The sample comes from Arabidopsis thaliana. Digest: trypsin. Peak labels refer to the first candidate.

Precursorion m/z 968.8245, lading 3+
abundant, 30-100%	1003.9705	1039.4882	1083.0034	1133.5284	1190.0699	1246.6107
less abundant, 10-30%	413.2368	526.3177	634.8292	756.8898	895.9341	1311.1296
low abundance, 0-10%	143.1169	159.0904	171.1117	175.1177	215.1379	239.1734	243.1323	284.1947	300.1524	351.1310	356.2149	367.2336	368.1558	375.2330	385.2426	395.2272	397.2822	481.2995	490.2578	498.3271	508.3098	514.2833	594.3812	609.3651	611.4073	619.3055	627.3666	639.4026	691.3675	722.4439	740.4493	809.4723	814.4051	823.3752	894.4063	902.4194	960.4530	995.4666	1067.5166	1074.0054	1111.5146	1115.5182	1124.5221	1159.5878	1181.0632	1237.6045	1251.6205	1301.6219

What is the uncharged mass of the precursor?
2903.452 Da, found by subtracting 1.00728 from the m/z and multiplying the difference by 3.

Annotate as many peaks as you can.
175.12: y(1) +R
375.23: y(3) +TV
490.26: y(4) +D
619.31: y(5) +E
902.42: y(8) +PGE
634.83: y(11)²⁺ +PIR
691.37: y(12)²⁺ +I
756.89: y(13)²⁺ +M
814.41: y(14)²⁺ +D
895.93: y(15)²⁺ +Y
960.45: y(16)²⁺ +E
1003.97: y(17)²⁺ +S
1039.49: y(18)²⁺ +A
1083.00: y(19)²⁺ +S
1133.53: y(20)²⁺ +T
1190.07: y(21)²⁺ +L
1246.61: y(22)²⁺ +I
1311.13: y(23)²⁺ +E
171.11: b(2) +GL
284.19: b(3) +L
413.24: b(4) +E
526.32: b(5) +I
639.40: b(6) +L
740.45: b(7) +T
1251.62: y(11)-NH3
995.47: y(17)-NH3²⁺
1074.01: y(19)-H2O²⁺
1124.52: y(20)-H2O²⁺
1181.06: y(21)-H2O²⁺
1237.60: y(22)-H2O²⁺
395.23: b(4)-H2O
508.31: b(5)-H2O
722.44: b(7)-H2O
809.47: b(8)-H2O
143.12: a(2)
385.24: a(4)
498.33: a(5)
611.41: a(6)
215.14: internal LT
243.13: internal LE
356.21: internal LLE

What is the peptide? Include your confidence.
GLLEILTSASEYDMIPIRPGEEDTVR (prob. 99%)

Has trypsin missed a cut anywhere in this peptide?
None.